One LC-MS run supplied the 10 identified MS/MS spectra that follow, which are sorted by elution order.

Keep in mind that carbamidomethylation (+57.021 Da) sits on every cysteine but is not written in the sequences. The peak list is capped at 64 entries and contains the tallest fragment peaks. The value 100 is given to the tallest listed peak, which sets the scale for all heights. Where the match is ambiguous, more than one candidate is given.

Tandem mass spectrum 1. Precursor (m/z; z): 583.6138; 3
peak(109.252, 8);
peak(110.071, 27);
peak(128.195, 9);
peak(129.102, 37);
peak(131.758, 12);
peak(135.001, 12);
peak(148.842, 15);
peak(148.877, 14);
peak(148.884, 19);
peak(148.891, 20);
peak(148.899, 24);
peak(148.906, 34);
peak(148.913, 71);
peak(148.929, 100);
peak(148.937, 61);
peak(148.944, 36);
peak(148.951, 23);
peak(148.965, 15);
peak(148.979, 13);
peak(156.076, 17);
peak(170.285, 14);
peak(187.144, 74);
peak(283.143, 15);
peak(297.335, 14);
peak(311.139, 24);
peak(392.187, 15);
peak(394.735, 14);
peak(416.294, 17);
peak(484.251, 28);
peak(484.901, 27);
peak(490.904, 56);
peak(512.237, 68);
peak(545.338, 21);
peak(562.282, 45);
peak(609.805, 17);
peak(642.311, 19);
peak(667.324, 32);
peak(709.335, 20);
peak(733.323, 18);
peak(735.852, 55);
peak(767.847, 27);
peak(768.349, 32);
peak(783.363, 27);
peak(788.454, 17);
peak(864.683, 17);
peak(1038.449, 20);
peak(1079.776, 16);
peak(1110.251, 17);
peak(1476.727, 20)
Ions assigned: 416.29 -> y3 +LRK, 545.34 -> y4 +E, 788.45 -> y6 +DK, 394.74 -> y6^2, 767.85 -> y12^2, 512.24 -> y12^3, 129.10 -> y1-H2O, 735.85 -> y12-CH4SO^2, 187.14 -> a2, 562.28 -> precursor-CH4SO^3, 110.07 -> immonium H, 768.35 -> y12^2+i
Putative peptide: TIHDM[Oxidation]M[Oxidation]AEDKELRK
Confidence in the match: 90%
Bonds covered: 4 of 13
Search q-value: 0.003
Precursor neutral mass: 1747.820 Da

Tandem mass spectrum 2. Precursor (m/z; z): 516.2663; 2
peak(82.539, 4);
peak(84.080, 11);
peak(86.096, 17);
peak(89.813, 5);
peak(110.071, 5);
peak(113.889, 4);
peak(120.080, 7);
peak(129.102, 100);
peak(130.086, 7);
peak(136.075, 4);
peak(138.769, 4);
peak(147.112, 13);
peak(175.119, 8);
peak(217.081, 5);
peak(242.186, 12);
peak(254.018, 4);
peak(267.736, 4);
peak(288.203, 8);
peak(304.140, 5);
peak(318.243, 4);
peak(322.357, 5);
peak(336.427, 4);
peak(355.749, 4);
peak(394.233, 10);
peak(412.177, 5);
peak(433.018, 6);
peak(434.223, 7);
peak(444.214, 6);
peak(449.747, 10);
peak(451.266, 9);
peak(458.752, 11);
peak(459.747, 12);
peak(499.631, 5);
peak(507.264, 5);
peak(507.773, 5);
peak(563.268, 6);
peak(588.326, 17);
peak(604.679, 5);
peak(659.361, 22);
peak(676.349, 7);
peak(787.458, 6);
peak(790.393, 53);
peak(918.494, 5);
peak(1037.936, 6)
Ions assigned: 175.12 -> y1 +R, 288.20 -> y2 +L, 451.27 -> y3 +Y, 588.33 -> y4 +H, 659.36 -> y5 +A, 787.46 -> y6 +K, 394.23 -> y6^2, 458.75 -> y7^2 +E, 449.75 -> y7-H2O^2, 217.08 -> a2, 507.26 -> precursor-H2O^2, 84.08 -> immonium K-NH3, 86.10 -> immonium L/I, 110.07 -> immonium H, 136.08 -> immonium Y
Putative peptide: DEKAHYLR
Confidence in the match: 99%
Bonds covered: 7 of 7
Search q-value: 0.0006
Precursor neutral mass: 1030.518 Da
Apparently also in the isolation window: LKNIETGEK, 2+, precursor 516.29. Ions: 147.11 -> y1, 242.19 -> b2, 434.22 -> y4, 563.27 -> y5, 676.35 -> y6, 790.39 -> y7, 918.49 -> y8

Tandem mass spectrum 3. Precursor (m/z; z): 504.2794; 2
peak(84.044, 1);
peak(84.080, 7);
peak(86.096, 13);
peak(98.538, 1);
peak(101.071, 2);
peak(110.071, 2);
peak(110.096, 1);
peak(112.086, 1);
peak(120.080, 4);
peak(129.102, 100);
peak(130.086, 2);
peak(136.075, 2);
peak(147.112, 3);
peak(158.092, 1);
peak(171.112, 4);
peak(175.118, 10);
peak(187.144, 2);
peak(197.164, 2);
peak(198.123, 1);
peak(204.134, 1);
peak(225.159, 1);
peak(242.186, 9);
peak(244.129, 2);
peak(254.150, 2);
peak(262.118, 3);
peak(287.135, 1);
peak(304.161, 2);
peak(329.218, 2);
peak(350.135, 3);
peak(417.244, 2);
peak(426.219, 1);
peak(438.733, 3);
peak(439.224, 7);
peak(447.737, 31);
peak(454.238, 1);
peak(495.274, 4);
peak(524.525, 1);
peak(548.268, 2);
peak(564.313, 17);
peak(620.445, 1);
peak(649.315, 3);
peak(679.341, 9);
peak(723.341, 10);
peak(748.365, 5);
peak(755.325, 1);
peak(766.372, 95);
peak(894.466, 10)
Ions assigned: 175.12 -> y1 +R, 304.16 -> y2 +E, 417.24 -> y3 +I, 564.31 -> y4 +F, 679.34 -> y5 +D, 766.37 -> y6 +S, 894.47 -> y7 +K, 447.74 -> y7^2, 242.19 -> b2 +IK, 329.22 -> b3 +S, 158.09 -> y1-NH3, 287.14 -> y2-NH3, 748.37 -> y6-H2O, 438.73 -> y7-H2O^2, 439.22 -> y7-NH3^2, 225.16 -> b2-NH3, 495.27 -> precursor-H2O^2, 350.14 -> SDF internal, 84.04 -> immonium E-H2O, 84.08 -> immonium K-NH3, 86.10 -> immonium L/I, 112.09 -> immonium R-NH3, 120.08 -> immonium F
Putative peptide: IKSDFIER
Confidence in the match: 99%
Bonds covered: 7 of 7
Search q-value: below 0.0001
Protein match: Polyribonucleotide nucleotidyltransferase (pnp, A0A2G9IGZ6)
Precursor neutral mass: 1006.544 Da

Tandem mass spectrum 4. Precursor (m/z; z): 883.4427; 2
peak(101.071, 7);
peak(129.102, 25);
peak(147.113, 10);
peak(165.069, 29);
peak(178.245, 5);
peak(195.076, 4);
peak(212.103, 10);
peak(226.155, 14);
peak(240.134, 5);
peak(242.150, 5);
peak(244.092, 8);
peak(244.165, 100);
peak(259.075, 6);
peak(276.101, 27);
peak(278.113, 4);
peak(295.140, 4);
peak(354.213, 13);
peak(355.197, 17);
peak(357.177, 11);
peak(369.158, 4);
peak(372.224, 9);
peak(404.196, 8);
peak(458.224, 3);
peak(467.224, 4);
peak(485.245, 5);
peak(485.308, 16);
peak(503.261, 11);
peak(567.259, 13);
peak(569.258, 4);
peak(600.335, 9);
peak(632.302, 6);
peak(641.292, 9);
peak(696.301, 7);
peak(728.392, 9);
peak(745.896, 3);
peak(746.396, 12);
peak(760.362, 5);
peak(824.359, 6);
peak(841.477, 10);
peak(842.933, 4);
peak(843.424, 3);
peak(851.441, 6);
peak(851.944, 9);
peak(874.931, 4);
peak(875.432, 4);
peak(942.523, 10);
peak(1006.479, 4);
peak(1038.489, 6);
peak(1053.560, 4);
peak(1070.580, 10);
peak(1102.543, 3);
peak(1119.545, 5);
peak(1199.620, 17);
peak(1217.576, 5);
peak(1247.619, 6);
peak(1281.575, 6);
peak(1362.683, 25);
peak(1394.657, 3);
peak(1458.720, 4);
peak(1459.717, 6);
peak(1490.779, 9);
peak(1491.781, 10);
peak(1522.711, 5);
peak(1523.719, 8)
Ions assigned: 147.11 -> y1 +K, 244.17 -> y2 +P, 372.22 -> y3 +Q, 485.31 -> y4 +L, 600.34 -> y5 +D, 728.39 -> y6 +Q, 841.48 -> y7 +L, 942.52 -> y8 +T, 1070.58 -> y9 +Q, 1199.62 -> y10 +E, 1362.68 -> y11 +Y, 1490.78 -> y12 +K, 745.90 -> y12^2, 276.10 -> b2 +M[Oxidation]Q, 404.20 -> b3 +K, 567.26 -> b4 +Y, 696.30 -> b5 +E, 824.36 -> b6 +Q, 1038.49 -> b8 +TL, 1281.58 -> b10 +QD, 641.29 -> b10^2, 1394.66 -> b11 +L, 1522.71 -> b12 +Q, 129.10 -> y1-H2O, 226.16 -> y2-H2O, 354.21 -> y3-H2O, 355.20 -> y3-NH3, 1053.56 -> y9-NH3, 212.10 -> b2-CH4SO, 259.08 -> b2-NH3, 503.26 -> b4-CH4SO, 632.30 -> b5-CH4SO, 760.36 -> b6-CH4SO, 1102.54 -> b9-CH4SO, 1217.58 -> b10-CH4SO, 1458.72 -> b12-CH4SO, 851.44 -> precursor-CH4SO^2, 874.93 -> precursor-NH3^2, 242.15 -> LQ internal, 244.09 -> QD internal, 357.18 -> LQD internal, 458.22 -> TLQD internal, 101.07 -> immonium Q, 851.94 -> precursor-CH4SO^2+i, 875.43 -> precursor-NH3^2+i, 1459.72 -> b12-CH4SO+i, 1491.78 -> y12+i, 1523.72 -> b12+i
Putative peptide: M[Oxidation]QKYEQTLQDLQPK
Confidence in the match: 99%
Bonds covered: 12 of 13
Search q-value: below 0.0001
Precursor neutral mass: 1764.871 Da

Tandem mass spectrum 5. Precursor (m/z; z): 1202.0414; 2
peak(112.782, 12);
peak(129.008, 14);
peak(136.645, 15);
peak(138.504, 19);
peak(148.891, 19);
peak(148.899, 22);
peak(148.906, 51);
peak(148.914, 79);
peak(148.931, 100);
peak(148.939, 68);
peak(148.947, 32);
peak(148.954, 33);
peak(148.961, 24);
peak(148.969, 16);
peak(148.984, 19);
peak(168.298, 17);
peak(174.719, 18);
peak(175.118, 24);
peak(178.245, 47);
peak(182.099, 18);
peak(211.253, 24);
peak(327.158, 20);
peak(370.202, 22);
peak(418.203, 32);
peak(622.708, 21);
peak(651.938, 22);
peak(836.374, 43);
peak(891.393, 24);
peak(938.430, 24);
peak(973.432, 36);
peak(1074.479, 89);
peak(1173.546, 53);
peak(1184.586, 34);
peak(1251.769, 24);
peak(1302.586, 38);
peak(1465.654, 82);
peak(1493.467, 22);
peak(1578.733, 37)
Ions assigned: 175.12 -> y1 +R, 418.20 -> y4 +GGE, 836.37 -> y8, 973.43 -> y9 +H, 1074.48 -> y10 +T, 1173.55 -> y11 +V, 1302.59 -> y12 +E, 1465.65 -> y13 +Y, 1578.73 -> y14 +I, 938.43 -> b8
Putative peptide: FYQGTNNIYEVTHSTTEGGER
Confidence in the match: 90%
Bonds covered: 9 of 20
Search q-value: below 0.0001
Precursor neutral mass: 2402.068 Da

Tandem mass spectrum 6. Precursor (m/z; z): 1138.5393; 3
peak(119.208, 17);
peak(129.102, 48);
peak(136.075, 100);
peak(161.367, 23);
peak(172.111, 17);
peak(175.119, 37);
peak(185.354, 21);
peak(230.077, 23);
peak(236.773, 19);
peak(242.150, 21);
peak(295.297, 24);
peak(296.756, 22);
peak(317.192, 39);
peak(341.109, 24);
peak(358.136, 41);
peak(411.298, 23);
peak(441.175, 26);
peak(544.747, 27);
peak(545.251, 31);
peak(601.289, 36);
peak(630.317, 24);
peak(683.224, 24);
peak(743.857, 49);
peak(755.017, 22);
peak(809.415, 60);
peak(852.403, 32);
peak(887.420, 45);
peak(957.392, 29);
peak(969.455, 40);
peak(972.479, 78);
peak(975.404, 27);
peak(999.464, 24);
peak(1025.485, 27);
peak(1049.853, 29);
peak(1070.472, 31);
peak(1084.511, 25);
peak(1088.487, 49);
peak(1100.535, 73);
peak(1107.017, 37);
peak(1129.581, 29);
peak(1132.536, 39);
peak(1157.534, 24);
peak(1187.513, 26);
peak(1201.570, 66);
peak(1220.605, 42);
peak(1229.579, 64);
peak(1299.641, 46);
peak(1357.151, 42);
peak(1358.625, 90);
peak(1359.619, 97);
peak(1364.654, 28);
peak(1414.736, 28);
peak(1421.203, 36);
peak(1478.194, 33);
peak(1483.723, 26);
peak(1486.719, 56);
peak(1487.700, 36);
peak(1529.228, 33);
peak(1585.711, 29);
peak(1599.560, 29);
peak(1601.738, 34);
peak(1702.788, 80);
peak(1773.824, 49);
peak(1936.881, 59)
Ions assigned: 175.12 -> y1 +R, 317.19 -> y3 +AA, 809.42 -> y7, 972.48 -> y8 +Y, 1100.54 -> y9 +Q, 1229.58 -> y10 +E, 1358.63 -> y11 +E, 1486.72 -> y12 +K, 743.86 -> y12^2, 1601.74 -> y13 +D, 1702.79 -> y14 +T, 1773.82 -> y15 +A, 887.42 -> y15^2, 1936.88 -> y16 +Y, 1025.49 -> y17^2 +L, 1107.02 -> y18^2 +Y, 1478.19 -> y25^2, 230.08 -> b2 +DN, 358.14 -> b3 +Q, 975.40 -> b9, 1088.49 -> b10 +L, 544.75 -> b10^2, 1201.57 -> b11 +I, 601.29 -> b11^2, 1157.53 -> b20^2, 341.11 -> b3-NH3, 441.18 -> b4-H2O, 957.39 -> b9-H2O, 1070.47 -> b10-H2O, 1084.51 -> b19-NH3^2, 1132.54 -> precursor-H2O^3, 136.08 -> immonium Y, 545.25 -> b10^2+i, 1359.62 -> y11+i
Putative peptide: DNQTDKDGTLIYLYATDKEEQYSYIEAAR
Confidence in the match: 99%
Bonds covered: 19 of 28
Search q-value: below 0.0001
Precursor neutral mass: 3412.596 Da

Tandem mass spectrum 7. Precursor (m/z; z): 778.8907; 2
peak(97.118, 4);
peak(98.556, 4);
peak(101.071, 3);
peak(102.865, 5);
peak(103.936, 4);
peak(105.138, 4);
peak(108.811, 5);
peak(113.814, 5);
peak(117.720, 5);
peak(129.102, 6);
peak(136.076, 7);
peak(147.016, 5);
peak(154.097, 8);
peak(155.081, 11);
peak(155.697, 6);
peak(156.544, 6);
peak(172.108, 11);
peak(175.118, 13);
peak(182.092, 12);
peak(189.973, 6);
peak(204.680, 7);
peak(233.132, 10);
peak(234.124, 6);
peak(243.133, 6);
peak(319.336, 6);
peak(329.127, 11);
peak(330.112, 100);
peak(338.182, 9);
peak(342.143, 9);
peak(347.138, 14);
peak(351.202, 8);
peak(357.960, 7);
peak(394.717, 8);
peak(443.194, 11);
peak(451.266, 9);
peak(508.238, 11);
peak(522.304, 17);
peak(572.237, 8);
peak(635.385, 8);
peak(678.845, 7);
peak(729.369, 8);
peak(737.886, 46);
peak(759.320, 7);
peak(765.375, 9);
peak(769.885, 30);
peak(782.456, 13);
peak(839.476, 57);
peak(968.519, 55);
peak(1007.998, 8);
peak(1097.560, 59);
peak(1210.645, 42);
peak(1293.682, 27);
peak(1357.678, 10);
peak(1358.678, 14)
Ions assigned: 175.12 -> y1 +R, 338.18 -> y2 +Y, 451.27 -> y3 +L, 522.30 -> y4 +A, 635.39 -> y5 +L, 782.46 -> y6 +F, 839.48 -> y7 +G, 968.52 -> y8 +E, 1097.56 -> y9 +E, 1210.65 -> y10 +L, 1357.68 -> y11 +M[Oxidation], 347.14 -> b3 +QAM[Oxidation], 1293.68 -> y11-CH4SO, 182.09 -> b2-H2O, 329.13 -> b3-H2O, 330.11 -> b3-NH3, 443.19 -> b4-NH3, 572.24 -> b5-NH3, 101.07 -> a1, 172.11 -> a2, 769.89 -> precursor-H2O^2, 243.13 -> LE internal, 136.08 -> immonium Y, 1358.68 -> y11+i
Putative peptide: QAM[Oxidation]LEEGFLALYR
Confidence in the match: 99%
Bonds covered: 11 of 12
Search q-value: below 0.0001
Protein match: Protein translocase subunit SecA (secA, A0A0T7APW0)
Precursor neutral mass: 1555.767 Da

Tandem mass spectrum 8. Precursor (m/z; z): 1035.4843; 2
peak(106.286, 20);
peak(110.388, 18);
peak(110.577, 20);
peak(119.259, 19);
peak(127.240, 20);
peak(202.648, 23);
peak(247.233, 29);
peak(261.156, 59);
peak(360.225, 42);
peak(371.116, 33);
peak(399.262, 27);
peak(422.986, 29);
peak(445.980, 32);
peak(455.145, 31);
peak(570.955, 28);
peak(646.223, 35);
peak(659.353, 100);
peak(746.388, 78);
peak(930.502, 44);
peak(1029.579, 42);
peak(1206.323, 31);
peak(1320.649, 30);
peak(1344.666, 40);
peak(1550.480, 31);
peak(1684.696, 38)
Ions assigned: 261.16 -> y2 +NK, 360.23 -> y3 +V, 659.35 -> y6 +PMA, 746.39 -> y7 +S, 930.50 -> y9 +AL, 1029.58 -> y10 +V
Putative peptide: NEM[Oxidation]TSFWEVALSPMAVNK
Confidence in the match: 90%
Bonds covered: 6 of 17
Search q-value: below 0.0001
Precursor neutral mass: 2068.954 Da

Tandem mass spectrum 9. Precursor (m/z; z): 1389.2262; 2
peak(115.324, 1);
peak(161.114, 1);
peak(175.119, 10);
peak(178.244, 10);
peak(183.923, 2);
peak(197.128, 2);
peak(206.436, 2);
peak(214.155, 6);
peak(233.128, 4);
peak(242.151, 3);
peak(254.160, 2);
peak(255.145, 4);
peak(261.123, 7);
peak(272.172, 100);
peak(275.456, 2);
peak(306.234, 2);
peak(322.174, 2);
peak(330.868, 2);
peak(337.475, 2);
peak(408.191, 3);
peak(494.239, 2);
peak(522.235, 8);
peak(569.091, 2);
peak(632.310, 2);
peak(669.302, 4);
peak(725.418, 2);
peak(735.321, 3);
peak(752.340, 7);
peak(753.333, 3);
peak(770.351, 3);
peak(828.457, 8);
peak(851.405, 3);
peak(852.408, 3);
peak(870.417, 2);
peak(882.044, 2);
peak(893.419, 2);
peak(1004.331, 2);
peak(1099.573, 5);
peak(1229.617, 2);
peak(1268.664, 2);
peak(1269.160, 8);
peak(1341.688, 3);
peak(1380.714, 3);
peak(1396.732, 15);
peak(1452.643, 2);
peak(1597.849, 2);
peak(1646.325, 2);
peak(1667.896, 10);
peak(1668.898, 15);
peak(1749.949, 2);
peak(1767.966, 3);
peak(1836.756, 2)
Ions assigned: 175.12 -> y1 +R, 272.17 -> y2 +P, 828.46 -> y7, 1099.57 -> y10 +GVD, 1341.69 -> y12 +LE, 1667.90 -> y15 +PTK, 1268.66 -> y22^2, 242.15 -> b2 +QI, 254.16 -> y2-H2O, 255.15 -> y2-NH3, 1749.95 -> y16-NH3, 322.17 -> b3-NH3, 632.31 -> b5-NH3, 893.42 -> b7-NH3, 214.16 -> a2, 1380.71 -> precursor-NH3^2, 197.13 -> VP internal, 233.13 -> PY-CO internal, 261.12 -> PY internal, 408.19 -> PYF internal, 522.24 -> PYFN internal, 669.30 -> PYFNF internal, 770.35 -> PYFNFT internal, 1668.90 -> y15+i
Putative peptide: QIPYFNFTVPTKLEGVDTNILDPR
Confidence in the match: 90%
Bonds covered: 7 of 23
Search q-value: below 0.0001
Protein match: Phosphoenolpyruvate carboxykinase (ATP) (pckA, A0A2D3L7E1)
Precursor neutral mass: 2776.438 Da

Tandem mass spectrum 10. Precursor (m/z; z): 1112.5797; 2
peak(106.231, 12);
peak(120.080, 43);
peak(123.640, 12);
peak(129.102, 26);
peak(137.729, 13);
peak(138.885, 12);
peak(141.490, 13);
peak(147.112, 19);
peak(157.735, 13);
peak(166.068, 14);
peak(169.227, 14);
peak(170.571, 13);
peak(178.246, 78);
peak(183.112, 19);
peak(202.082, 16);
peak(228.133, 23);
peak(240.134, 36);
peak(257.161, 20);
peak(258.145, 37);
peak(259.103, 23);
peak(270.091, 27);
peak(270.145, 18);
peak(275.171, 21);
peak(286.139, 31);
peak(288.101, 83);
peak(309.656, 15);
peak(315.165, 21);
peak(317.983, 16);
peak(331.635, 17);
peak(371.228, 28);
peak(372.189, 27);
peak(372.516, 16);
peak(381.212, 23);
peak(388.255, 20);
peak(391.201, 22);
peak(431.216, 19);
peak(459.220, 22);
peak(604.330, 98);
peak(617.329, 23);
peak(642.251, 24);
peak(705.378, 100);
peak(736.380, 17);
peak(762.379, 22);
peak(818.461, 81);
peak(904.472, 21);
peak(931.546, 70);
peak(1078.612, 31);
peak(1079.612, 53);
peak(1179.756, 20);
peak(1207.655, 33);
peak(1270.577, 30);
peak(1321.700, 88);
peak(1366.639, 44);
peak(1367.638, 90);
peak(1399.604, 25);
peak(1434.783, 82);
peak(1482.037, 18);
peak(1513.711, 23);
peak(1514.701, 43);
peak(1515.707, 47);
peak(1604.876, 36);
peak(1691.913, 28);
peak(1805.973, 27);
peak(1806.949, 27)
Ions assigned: 147.11 -> y1 +K, 275.17 -> y2 +Q, 388.26 -> y3 +L, 604.33 -> y5 +SE, 705.38 -> y6 +T, 818.46 -> y7 +L, 931.55 -> y8 +L, 1078.61 -> y9 +F, 1207.66 -> y10 +E, 1321.70 -> y11 +N, 1434.78 -> y12 +I, 1604.88 -> y14 +GI, 1691.91 -> y15 +S, 1805.97 -> y16 +N, 129.10 -> y1-H2O, 257.16 -> y2-H2O, 258.15 -> y2-NH3, 371.23 -> y3-NH3, 288.10 -> b3-H2O, 202.08 -> NS internal, 228.13 -> LN internal, 259.10 -> NSG internal, 315.17 -> SLN internal, 372.19 -> LNSG internal, 431.22 -> LTSE internal, 120.08 -> immonium F
Putative peptide: MSSLNSGIINEFLLTSELQK
Confidence in the match: 99%
Bonds covered: 14 of 19
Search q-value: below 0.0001
Precursor neutral mass: 2223.145 Da

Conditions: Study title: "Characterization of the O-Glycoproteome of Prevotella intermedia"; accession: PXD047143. The biological source of the sample is Prevotella intermedia ATCC 25611 = DSM 20706. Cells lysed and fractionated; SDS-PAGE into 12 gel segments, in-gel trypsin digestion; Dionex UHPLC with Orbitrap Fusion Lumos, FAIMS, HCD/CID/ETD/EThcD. The sample: strain: ATCC 25611. Proteins were proteolysed with trypsin. Which instrument? Orbitrap Fusion Lumos.